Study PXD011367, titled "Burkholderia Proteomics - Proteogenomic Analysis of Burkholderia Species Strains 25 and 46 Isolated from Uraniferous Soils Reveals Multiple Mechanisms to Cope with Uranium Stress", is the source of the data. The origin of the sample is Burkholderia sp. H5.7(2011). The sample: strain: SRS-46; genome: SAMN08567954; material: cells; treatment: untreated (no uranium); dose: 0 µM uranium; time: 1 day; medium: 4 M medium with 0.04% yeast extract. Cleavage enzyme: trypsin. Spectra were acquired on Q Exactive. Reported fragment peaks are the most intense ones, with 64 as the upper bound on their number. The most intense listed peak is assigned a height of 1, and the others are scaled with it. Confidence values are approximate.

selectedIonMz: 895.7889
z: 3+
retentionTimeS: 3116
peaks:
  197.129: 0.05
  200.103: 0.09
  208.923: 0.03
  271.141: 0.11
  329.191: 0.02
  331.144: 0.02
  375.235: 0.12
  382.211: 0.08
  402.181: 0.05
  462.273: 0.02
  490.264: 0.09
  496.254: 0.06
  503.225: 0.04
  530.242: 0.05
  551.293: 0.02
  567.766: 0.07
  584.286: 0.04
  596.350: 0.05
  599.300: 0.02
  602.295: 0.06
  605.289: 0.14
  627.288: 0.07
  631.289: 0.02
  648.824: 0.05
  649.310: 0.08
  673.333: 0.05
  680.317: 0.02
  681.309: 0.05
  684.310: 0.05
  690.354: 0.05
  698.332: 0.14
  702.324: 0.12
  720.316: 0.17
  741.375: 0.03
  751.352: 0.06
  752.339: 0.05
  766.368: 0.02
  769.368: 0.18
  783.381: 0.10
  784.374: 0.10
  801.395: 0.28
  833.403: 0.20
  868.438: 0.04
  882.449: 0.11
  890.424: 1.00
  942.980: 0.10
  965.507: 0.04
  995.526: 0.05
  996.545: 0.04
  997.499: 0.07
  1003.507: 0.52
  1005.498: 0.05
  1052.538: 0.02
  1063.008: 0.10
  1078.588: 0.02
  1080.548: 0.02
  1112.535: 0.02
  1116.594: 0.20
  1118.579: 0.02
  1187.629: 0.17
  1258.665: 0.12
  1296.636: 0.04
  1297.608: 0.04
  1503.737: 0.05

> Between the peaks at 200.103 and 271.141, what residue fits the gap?
The interval measures 71.038 and matches alanine (A), residue mass 71.037.

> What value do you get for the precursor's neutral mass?
2684.345 Da, the result of (m/z minus 1.00728) times 3.

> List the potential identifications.
AQAMQTAVPVGQGGMAAILGLDDDTVR
Conf.: high, 99%

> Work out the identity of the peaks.
375.235 y3
490.264 y4
605.289 y5
720.316 y6
833.403 y7
890.424 y8
1003.507 y9
1116.594 y10
1187.629 y11
1258.665 y12
1503.737 y15
942.980 y19^2
200.103 b2
271.141 b3
402.181 b4
530.242 b5
631.289 b6
702.324 b7
801.395 b8
1296.636 b14
684.310 b7-H2O
783.381 b8-H2O
784.374 b8-NH3
197.129 internal VP
331.144 internal QAM
382.211 internal PVGQ
496.254 internal PVGQGG

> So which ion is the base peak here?
Ion: y8. m/z: 890.424. Corresponds to the last 8 residues (GLDDDTVR), charge 1+.

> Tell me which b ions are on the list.
b2, b3, b4, b5, b6, b7, b8 and b14.